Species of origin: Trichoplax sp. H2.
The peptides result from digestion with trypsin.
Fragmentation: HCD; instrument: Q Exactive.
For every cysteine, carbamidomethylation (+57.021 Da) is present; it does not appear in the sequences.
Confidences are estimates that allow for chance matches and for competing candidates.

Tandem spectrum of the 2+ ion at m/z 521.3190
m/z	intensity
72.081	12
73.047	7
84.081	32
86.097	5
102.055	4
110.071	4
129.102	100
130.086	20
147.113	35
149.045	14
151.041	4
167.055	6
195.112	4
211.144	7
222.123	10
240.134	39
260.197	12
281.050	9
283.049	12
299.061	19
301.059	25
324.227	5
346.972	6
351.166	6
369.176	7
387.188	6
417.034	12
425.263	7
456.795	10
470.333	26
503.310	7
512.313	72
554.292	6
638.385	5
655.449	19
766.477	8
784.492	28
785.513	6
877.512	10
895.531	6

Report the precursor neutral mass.
The neutral mass is 1040.623 Da, from (m/z − 1.00728) × 2.

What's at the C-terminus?
Lysine (K).

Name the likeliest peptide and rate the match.
  EKEGKPLLK, high

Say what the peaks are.
imm K-NH3 = 84.08, imm L/I = 86.10, a(1) = 102.06, y(1)-H2O = 129.10, y(1)-NH3 = 130.09, y(1) = 147.11, internal-PL = 211.14, b(2)-H2O = 240.13, y(2) = 260.20, internal-PLL = 324.23, b(3)-H2O = 369.18, b(3) = 387.19, y(8)^2 = 456.80, y(4) = 470.33, precursor-H2O^2 = 512.31, b(5)-H2O = 554.29, y(6) = 655.45, y(7)-H2O = 766.48, y(7) = 784.49, b(8)-H2O = 877.51, b(8) = 895.53

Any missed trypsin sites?
Yes; the enzyme missed 1, after K2.